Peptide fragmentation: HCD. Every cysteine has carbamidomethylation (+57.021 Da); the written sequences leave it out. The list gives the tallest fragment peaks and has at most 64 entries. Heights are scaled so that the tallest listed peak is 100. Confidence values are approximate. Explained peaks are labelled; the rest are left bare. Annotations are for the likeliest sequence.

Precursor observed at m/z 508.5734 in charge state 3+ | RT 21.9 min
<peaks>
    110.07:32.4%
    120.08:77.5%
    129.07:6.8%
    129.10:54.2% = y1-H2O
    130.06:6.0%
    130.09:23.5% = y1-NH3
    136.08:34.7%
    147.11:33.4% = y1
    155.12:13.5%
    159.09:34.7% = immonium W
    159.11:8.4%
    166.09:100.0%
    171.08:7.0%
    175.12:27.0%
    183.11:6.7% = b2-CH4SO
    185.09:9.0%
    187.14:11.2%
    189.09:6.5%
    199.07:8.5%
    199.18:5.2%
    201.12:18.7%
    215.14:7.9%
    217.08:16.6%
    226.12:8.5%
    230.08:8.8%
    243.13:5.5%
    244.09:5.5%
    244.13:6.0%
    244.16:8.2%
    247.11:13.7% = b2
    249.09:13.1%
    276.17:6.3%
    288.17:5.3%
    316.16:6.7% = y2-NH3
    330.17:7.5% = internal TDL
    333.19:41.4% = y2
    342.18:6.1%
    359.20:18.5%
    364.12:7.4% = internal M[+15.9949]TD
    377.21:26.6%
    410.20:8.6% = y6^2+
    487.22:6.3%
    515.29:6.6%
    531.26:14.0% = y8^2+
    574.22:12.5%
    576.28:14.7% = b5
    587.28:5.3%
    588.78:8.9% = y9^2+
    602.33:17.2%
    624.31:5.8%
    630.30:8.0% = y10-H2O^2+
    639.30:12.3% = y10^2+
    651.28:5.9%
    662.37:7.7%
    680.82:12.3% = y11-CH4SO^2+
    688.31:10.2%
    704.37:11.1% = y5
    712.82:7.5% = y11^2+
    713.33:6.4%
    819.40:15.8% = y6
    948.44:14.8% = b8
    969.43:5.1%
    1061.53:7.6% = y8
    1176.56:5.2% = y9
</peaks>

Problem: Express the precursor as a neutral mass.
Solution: The expression (m/z − 1.00728) × 3 evaluates to 1522.698 Da.

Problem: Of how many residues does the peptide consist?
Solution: A total of 12 residues.

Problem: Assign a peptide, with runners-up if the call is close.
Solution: VM[+15.9949]TDLEDKNEWK
Assignment confidence: secure

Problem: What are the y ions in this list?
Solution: y1, y2, y5, y6, y8, y9, y10 and y11.